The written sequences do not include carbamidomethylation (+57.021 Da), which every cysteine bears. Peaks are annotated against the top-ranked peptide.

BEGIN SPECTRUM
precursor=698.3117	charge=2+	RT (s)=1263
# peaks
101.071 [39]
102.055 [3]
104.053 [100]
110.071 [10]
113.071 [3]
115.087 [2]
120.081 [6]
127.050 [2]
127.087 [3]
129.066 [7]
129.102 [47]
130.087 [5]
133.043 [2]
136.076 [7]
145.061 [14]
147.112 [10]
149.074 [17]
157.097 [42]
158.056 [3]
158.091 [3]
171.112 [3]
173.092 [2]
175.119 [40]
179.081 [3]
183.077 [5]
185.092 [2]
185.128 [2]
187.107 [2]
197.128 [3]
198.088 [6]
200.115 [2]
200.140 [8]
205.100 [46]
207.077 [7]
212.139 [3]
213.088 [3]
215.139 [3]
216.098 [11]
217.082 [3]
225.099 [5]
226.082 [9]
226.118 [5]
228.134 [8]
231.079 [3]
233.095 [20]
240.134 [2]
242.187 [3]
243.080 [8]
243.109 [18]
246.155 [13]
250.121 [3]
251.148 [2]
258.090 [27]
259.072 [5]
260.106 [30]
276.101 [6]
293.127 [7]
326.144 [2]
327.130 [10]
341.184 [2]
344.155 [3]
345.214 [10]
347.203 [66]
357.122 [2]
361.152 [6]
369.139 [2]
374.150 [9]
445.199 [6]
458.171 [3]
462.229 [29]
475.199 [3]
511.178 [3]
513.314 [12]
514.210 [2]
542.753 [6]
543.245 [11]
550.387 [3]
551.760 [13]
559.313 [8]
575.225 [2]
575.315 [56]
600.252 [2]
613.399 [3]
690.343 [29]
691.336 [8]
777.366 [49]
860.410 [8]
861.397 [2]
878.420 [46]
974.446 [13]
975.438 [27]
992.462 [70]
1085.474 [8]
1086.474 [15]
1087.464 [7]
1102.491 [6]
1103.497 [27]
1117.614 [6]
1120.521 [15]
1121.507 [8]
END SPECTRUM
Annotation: y1 +R 175.119; y2 +A 246.155; y3 +T 347.203; y4 +D 462.229; y5 +L 575.315; y6 +D 690.343; y7 +S 777.366; y8 +T 878.420; y9 +N 992.462; y10 +Q 1120.521; b1 +[Carbamyl]-T 145.061; b2 +M 276.101; y1-NH3 158.091; y4-NH3 445.199; y8-H2O 860.410; y8-NH3 861.397; y9-H2O 974.446; y9-NH3 975.438; y10-NH3 1103.497; y10-H2O^2+ 551.760; b2-H2O 258.090; TA internal 173.092; NT-H2O internal 198.088; NT internal 216.098; DT internal 217.082; QN internal 243.109; MQ internal 260.106; QNT-H2O internal 326.144; QNT internal 344.155; MQN internal 374.150; MQNT internal 475.199; Imm-Q 101.071; Imm-M 104.053
Interpretation: [Carbamyl]-TMQNTSDLDTAR (0.99)
Modified residues: carbamylation on the N-terminus
Elemental formula: C53H90N18O24S
Calculated mass: 1394.6096 Da
Error: -0.5 ppm
Explained intensity: 62%
Cleavages seen: 11 of 11
Organism: Homo sapiens
Neutral mass: 1394.609 Da
Residues the ladder does not order: none

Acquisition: Organism of origin: Homo sapiens. Experimental condition: material: lung tissue; clinical group: lung squamous cell carcinoma tumor; method: label-free LC-MS/MS, Q Exactive, basic reversed-phase fractionation; fraction: bRPLC fraction 09. The protein sample was treated with trypsin for digestion. The data were collected using HCD fragmentation.